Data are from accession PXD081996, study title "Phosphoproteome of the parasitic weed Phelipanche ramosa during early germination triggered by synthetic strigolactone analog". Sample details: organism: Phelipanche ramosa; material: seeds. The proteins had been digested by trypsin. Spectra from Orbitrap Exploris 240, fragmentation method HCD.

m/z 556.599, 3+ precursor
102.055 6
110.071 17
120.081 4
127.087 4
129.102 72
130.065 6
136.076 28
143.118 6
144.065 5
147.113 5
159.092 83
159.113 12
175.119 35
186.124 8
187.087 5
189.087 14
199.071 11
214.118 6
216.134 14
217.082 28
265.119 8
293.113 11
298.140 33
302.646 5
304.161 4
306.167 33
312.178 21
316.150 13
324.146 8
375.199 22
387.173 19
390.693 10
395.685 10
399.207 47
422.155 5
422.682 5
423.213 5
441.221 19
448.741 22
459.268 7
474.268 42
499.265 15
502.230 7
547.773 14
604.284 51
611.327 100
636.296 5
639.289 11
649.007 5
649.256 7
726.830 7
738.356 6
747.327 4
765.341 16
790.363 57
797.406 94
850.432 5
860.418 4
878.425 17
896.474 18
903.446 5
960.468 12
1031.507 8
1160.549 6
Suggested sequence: SKYEEAGIWYEHR (0.99)
Chemical formula: C76H106N20O23 | Neutral mass: 1666.775 Da
Fragment annotation: imm(E) = 102.06 | imm(H) = 110.07 | imm(Y) = 136.08 | imm(W) = 159.09 | y1 = 175.12 | b2 = 216.13 | y4²⁺ = 302.65 | y2 = 312.18 | y5-NH3²⁺ = 387.17 | y5²⁺ = 395.69 | int. YEE = 422.16 | y3-H2O = 423.21 | y3 = 441.22 | y4 = 604.28 | y10-H2O²⁺ = 636.30 | y11²⁺ = 726.83 | b7 = 765.34 | y5 = 790.36 | a8 = 850.43 | b8-H2O = 860.42 | b8 = 878.43 | y6 = 903.45 | y7 = 960.47 | y8 = 1031.51 | y9 = 1160.55